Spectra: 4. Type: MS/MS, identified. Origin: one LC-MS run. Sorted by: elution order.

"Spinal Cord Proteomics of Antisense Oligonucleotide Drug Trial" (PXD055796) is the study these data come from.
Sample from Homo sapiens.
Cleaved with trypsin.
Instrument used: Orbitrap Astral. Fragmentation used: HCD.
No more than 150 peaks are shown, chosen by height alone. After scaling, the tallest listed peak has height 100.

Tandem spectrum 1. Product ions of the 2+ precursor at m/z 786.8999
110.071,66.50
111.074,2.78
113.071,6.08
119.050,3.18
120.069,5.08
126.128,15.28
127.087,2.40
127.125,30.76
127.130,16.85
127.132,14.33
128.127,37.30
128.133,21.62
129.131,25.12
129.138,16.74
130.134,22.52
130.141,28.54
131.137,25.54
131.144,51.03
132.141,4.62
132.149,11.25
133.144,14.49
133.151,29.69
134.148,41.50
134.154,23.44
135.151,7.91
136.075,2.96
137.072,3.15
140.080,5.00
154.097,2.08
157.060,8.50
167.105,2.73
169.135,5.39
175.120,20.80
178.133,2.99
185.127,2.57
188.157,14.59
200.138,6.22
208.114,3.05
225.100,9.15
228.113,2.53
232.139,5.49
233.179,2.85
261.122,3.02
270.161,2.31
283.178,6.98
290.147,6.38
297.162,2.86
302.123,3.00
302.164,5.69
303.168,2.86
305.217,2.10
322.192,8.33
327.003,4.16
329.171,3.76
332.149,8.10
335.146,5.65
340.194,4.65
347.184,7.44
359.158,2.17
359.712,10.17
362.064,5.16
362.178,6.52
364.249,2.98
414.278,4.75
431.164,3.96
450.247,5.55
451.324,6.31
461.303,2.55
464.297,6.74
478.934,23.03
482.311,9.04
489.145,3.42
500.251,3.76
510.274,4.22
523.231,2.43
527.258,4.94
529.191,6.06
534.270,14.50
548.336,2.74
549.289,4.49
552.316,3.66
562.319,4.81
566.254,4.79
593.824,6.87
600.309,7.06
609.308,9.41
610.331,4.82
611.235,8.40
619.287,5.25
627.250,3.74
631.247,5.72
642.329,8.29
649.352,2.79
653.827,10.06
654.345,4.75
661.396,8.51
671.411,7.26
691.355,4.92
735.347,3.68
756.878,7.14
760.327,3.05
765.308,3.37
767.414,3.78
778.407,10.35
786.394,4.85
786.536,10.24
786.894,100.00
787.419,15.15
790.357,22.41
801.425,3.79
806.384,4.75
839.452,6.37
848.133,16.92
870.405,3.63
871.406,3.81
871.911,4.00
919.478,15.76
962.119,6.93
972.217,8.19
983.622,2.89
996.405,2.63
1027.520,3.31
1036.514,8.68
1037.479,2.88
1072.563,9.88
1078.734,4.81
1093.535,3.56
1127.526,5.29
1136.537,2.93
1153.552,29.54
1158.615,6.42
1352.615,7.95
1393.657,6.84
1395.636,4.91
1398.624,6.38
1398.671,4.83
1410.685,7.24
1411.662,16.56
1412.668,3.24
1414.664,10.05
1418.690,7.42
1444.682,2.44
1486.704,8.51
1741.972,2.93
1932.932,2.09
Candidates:
  [+304.2071]-DAEDALHNLDR - near certain, 98%
Labelled peaks: 175.120: y_1, 290.147: y_2, 767.414: y_6, 1153.552: y_10, 735.347: b_4, 806.384: b_5, 919.478: b_6, 642.329: b_9(2+), 1398.671: b_10, 500.251: y_4-NH3, 1136.537: y_10-NH3, 786.894: parent(2+), 110.071: Imm-H, 126.128: tag reporter, 127.125: tag reporter, 127.130: tag reporter, 127.132: tag reporter, 128.127: tag reporter, 128.133: tag reporter, 129.131: tag reporter, 129.138: tag reporter, 130.134: tag reporter, 130.141: tag reporter, 131.137: tag reporter, 131.144: tag reporter, 132.141: tag reporter, 132.149: tag reporter, 133.144: tag reporter, 133.151: tag reporter, 134.148: tag reporter, 134.154: tag reporter, 135.151: tag reporter, 111.074: Imm-H 13C

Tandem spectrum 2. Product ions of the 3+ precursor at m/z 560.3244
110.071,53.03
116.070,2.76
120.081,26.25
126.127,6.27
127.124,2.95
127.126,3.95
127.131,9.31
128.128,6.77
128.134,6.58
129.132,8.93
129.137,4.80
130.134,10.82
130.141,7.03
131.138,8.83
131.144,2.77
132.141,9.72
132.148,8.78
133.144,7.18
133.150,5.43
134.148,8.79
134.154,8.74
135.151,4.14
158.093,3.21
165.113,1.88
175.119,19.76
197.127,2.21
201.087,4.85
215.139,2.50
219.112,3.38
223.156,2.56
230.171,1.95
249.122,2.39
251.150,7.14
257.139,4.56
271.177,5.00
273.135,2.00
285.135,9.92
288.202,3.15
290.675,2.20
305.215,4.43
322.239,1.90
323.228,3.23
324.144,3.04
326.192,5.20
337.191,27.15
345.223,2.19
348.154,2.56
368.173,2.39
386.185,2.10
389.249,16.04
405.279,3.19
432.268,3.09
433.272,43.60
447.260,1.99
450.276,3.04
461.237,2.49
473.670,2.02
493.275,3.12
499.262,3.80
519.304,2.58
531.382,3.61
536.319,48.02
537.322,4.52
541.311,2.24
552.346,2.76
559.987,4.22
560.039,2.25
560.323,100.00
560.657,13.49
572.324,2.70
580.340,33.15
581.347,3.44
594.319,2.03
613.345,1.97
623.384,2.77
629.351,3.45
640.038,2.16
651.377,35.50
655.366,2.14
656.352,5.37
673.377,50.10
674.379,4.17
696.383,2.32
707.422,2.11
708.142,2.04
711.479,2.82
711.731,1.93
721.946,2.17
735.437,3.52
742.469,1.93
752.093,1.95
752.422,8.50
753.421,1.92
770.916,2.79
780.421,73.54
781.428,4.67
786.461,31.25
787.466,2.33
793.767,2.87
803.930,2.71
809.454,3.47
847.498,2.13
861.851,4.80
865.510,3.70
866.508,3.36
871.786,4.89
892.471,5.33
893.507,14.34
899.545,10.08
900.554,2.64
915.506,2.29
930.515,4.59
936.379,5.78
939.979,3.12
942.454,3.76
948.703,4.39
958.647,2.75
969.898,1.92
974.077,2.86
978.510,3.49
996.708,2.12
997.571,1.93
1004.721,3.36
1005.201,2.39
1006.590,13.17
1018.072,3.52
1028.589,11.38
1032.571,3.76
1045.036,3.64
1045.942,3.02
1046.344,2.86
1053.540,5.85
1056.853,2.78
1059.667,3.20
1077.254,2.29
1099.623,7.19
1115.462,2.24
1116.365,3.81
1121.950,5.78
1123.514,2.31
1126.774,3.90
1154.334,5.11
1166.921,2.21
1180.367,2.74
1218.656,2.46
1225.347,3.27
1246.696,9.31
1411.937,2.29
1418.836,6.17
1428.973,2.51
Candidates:
  [+304.2071]-QFAEILHFTLR - near certain, 99%
Labelled peaks: 175.119: y_1, 288.202: y_2, 389.249: y_3, 536.319: y_4, 673.377: y_5, 337.191: y_5(2+), 786.461: y_6, 899.545: y_7, 450.276: y_7(2+), 1028.589: y_8, 1099.623: y_9, 1246.696: y_10, 433.272: b_1, 580.340: b_2, 651.377: b_3, 780.421: b_4, 893.507: b_5, 1006.590: b_6, 572.324: b_7(2+), 696.383: b_9(2+), 158.093: y_1-NH3, 271.177: y_2-NH3, 655.366: y_5-H2O, 656.352: y_5-NH3, 541.311: y_9-H2O(2+), 405.279: a_1, 552.346: a_2, 623.384: a_3, 752.422: a_4, 865.510: a_5, 560.323: parent(3+), 197.127: int. TL-H2O, 201.087: int. AE, 215.139: int. TL, 219.112: int. FA, 223.156: int. LH-CO, 249.122: int. FT, 251.150: int. LH, 257.139: int. HF-CO, 285.135: int. HF, 348.154: int. FAE, 461.237: int. FAEI, 493.275: int. EILH, 499.262: int. LHFT, 110.071: Imm-H, 120.081: Imm-F, 305.215: cleaved tag, 126.127: tag reporter, 127.124: tag reporter, 127.126: tag reporter, 127.131: tag reporter, 128.128: tag reporter, 128.134: tag reporter, 129.132: tag reporter, 129.137: tag reporter, 130.134: tag reporter, 130.141: tag reporter, 131.138: tag reporter, 131.144: tag reporter, 132.141: tag reporter, 132.148: tag reporter, 133.144: tag reporter, 133.150: tag reporter, 134.148: tag reporter, 134.154: tag reporter, 135.151: tag reporter, 537.322: y_4 13C, 560.657: parent(3+) 13C, 581.347: b_2 13C, 674.379: y_5 13C, 753.421: a_4 13C, 781.428: b_4 13C, 787.466: y_6 13C, 866.508: a_5 13C, 900.554: y_7 13C

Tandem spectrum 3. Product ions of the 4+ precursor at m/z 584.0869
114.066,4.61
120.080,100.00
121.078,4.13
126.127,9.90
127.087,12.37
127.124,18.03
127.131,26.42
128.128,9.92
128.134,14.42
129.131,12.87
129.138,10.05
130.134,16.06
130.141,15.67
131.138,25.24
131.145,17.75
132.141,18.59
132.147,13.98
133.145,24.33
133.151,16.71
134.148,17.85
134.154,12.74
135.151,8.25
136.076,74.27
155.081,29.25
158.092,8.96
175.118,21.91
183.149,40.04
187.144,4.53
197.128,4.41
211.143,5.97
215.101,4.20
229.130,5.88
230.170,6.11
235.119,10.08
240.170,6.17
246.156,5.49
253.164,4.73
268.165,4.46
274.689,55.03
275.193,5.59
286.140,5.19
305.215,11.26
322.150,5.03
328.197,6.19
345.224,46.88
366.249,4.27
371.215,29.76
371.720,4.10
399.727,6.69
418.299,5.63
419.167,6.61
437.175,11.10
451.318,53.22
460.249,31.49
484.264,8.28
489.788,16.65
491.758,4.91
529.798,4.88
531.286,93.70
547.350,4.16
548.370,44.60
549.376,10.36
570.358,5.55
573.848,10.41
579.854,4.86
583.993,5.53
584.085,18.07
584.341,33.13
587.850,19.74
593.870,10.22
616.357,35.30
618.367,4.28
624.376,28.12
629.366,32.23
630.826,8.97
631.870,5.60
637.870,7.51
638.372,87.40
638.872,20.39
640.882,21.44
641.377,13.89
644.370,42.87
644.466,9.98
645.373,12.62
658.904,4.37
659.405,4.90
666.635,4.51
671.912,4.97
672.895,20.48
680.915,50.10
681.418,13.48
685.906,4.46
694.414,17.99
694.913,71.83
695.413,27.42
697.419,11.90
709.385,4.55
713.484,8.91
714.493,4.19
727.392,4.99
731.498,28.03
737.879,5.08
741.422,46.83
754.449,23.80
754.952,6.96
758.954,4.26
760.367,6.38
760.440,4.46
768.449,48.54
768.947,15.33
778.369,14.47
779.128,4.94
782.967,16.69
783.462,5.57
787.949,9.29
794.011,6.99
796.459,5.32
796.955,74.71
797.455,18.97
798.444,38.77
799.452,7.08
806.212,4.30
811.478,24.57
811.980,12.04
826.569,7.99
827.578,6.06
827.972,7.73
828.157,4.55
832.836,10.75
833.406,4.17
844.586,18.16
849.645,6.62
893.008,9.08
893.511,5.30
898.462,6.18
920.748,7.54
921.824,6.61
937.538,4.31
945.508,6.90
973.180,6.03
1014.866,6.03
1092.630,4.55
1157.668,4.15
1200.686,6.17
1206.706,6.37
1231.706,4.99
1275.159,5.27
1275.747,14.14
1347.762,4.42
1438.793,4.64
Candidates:
  [+304.2071]-EAGFLRPVTIFGPIADVAR - near certain, 99%
Labelled peaks: 175.118: y_1, 246.156: y_2, 345.224: y_3, 460.249: y_4, 531.286: y_5, 644.370: y_6, 741.422: y_7, 371.215: y_7(2+), 798.444: y_8, 399.727: y_8(2+), 945.508: y_9, 529.798: y_10(2+), 709.385: b_4, 489.788: b_6(2+), 587.850: b_8(2+), 1275.747: b_9, 638.372: b_9(2+), 694.913: b_10(2+), 768.449: b_11(2+), 796.955: b_12(2+), 937.538: b_15(2+), 158.092: y_1-NH3, 229.130: y_2-NH3, 328.197: y_3-NH3, 1157.668: b_8-NH3, 629.366: b_9-H2O(2+), 685.906: b_10-H2O(2+), 787.949: b_12-H2O(2+), 893.008: b_14-H2O(2+), 584.085: parent(4+), 127.087: int. GP-CO, 155.081: int. GP, 183.149: int. PI-CO, 197.128: int. PV, 211.143: int. PI, 215.101: int. DV, 268.165: int. GPI, 286.140: int. ADV, 120.080: Imm-F, 305.215: cleaved tag, 126.127: tag reporter, 127.124: tag reporter, 127.131: tag reporter, 128.128: tag reporter, 128.134: tag reporter, 129.131: tag reporter, 129.138: tag reporter, 130.134: tag reporter, 130.141: tag reporter, 131.138: tag reporter, 131.145: tag reporter, 132.141: tag reporter, 132.147: tag reporter, 133.145: tag reporter, 133.151: tag reporter, 134.148: tag reporter, 134.154: tag reporter, 135.151: tag reporter, 371.720: y_7(2+) 13C, 584.341: parent(4+) 13C, 638.872: b_9(2+) 13C, 645.373: y_6 13C, 695.413: b_10(2+) 13C, 768.947: b_11(2+) 13C, 797.455: b_12(2+) 13C, 799.452: y_8 13C, 893.511: b_14-H2O(2+) 13C

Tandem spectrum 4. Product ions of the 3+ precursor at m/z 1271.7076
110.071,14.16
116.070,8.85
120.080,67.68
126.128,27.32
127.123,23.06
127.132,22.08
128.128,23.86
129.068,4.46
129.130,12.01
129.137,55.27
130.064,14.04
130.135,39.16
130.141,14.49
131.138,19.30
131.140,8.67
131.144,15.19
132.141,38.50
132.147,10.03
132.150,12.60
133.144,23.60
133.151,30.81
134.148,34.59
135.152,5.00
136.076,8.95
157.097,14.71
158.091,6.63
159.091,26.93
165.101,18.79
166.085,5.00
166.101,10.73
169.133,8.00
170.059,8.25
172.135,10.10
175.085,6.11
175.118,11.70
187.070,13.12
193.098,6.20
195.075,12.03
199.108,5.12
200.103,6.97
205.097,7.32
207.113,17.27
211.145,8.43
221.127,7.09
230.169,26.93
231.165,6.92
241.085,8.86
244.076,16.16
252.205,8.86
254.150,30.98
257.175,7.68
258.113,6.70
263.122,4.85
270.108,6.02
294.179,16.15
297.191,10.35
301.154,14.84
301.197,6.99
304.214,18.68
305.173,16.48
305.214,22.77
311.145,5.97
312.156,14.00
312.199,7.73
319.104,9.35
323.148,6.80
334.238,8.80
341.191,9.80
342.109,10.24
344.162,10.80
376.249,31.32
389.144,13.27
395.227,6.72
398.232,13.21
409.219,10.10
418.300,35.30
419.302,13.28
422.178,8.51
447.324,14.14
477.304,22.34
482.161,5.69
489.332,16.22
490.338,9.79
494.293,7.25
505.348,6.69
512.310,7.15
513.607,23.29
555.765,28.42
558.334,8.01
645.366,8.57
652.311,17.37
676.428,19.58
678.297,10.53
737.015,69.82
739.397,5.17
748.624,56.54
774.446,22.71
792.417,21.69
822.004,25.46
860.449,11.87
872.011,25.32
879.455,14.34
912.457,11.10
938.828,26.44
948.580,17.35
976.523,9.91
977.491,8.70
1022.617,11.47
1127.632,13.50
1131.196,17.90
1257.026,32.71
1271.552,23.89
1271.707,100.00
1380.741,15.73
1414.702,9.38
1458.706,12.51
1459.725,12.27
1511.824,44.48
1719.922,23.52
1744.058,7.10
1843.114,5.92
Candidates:
  [+304.2071]-ATWESNYFGVPLTTVVTPEK[+304.2071]PIPIFIER - very likely, 90%
Labelled peaks: 175.118: y_1, 774.446: y_6, 822.004: y_11(2+), 1744.058: y_12, 1843.114: y_13, 376.249: b_1, 477.304: b_2, 792.417: b_4, 879.455: b_5, 158.091: y_1-NH3, 645.366: b_3-H2O, 1511.824: b_22-NH3(2+), 1271.707: parent(3+), 254.150: int. GVP, 512.310: int. PLTTV, 120.080: Imm-F, 136.076: Imm-Y, 159.091: Imm-W, 305.214: cleaved tag, 126.128: tag reporter, 127.123: tag reporter, 127.132: tag reporter, 128.128: tag reporter, 129.130: tag reporter, 129.137: tag reporter, 130.135: tag reporter, 130.141: tag reporter, 131.138: tag reporter, 131.140: tag reporter, 131.144: tag reporter, 132.141: tag reporter, 132.147: tag reporter, 132.150: tag reporter, 133.144: tag reporter, 133.151: tag reporter, 134.148: tag reporter, 135.152: tag reporter